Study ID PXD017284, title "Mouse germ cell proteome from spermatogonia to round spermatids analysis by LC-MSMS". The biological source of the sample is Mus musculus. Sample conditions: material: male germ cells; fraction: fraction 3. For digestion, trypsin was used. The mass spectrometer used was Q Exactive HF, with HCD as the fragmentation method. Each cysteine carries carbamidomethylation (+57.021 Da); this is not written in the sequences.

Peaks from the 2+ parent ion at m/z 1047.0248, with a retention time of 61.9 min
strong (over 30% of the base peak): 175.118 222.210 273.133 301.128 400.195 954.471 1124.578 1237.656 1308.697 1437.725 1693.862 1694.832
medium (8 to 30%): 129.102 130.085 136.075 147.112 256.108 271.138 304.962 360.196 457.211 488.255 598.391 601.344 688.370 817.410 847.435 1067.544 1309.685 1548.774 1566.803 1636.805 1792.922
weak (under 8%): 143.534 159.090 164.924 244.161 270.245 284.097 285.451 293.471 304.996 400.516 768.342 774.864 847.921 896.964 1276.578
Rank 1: NWVGAQEALGLHESLQGQR [99%]
Formula: C90H141N29O29
Calculated monoisotopic mass: 2092.0450 Da
Error: -4.8 ppm
Share of listed intensity explained: 76%
Cleavages seen: 15 of 18
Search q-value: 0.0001
Protein match: Gem-associated protein 5 (Gemin5, Q8BX17)
Taxon: Mus musculus
Measured neutral mass: 2092.035 Da
Residues the ladder does not order: N1-W2, A5-Q6, G17-Q18
Marked peaks:
y1: 175.118
y3: 360.196
y4: 488.255
y5: 601.344
y6: 688.370
y7: 817.410
y8: 954.471
y9: 1067.544
y10: 1124.578
y11: 1237.656
y12: 1308.697
y13: 1437.725
y16: 1693.862
y16^2+: 847.435
y17: 1792.922
y17^2+: 896.964
b2: 301.128
b3: 400.195
b4: 457.211
y14-NH3: 1548.774
b2-NH3: 284.097
a2: 273.133
imm W: 159.090